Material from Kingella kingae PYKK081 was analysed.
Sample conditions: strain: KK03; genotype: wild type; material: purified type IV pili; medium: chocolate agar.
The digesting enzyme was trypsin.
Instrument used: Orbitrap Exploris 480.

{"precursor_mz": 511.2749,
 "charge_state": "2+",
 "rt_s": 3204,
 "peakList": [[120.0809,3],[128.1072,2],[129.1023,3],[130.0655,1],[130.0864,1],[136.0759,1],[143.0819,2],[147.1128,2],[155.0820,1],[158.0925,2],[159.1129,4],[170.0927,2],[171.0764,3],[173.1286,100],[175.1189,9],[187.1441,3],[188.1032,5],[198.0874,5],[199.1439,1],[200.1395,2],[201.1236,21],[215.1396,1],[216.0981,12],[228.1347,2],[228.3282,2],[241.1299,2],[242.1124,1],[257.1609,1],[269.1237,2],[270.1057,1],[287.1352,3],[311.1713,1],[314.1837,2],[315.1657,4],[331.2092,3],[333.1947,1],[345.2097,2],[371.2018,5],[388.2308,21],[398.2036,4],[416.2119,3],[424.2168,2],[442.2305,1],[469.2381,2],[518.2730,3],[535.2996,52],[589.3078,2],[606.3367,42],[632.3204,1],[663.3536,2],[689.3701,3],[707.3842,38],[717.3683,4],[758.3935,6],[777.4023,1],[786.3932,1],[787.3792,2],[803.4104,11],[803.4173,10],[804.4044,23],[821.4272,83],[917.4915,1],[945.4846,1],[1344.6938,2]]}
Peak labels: 175.1189 is y1 +R | 331.2092 is y3 +GV | 388.2308 is y4 +G | 535.2996 is y5 +F | 606.3367 is y6 +A | 707.3842 is y7 +T | 821.4272 is y8 +N | 201.1236 is b2 +SL | 315.1657 is b3 +N | 416.2119 is b4 +T | 158.0925 is y1-NH3 | 257.1609 is y2-NH3 | 314.1837 is y3-NH3 | 371.2018 is y4-NH3 | 518.2730 is y5-NH3 | 589.3078 is y6-NH3 | 689.3701 is y7-H2O | 803.4173 is y8-H2O | 804.4044 is y8-NH3 | 917.4915 is y9-NH3 | 398.2036 is b4-H2O | 469.2381 is b5-H2O | 173.1286 is a2 | 188.1032 is int. NT-CO | 198.0874 is int. NT-H2O | 200.1395 is int. LN-CO | 216.0981 is int. NT | 228.1347 is int. LN | 269.1237 is int. NTA-H2O | 287.1352 is int. NTA | 120.0809 is imm F
Top candidate: SLNTAFGGVR, probability 99%
Modifications: none
Error: +0.0 ppm
Protein: Hemoglobin-haptoglobin-utilization protein (NCTC10529_01094, A0AAX2J343)